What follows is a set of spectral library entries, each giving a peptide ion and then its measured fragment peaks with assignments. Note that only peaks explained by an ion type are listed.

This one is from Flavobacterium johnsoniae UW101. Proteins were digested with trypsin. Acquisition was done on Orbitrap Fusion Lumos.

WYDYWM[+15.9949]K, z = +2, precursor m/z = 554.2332
129.10,23 <y_1-H2O>
136.08,26 <imm Y>
147.11,13 <y_1>
159.09,100 <imm W>
230.15,14 <y_2-CH4SO>
294.15,37 <y_2>
416.23,9 <y_3-CH4SO>
465.18,11 <b_3>
480.23,12 <y_3>
579.29,18 <y_4-CH4SO>
643.29,18 <y_4>
694.32,35 <y_5-CH4SO>
758.32,23 <y_5>
857.38,26 <y_6-CH4SO>
921.38,20 <y_6>
Match confidence: secure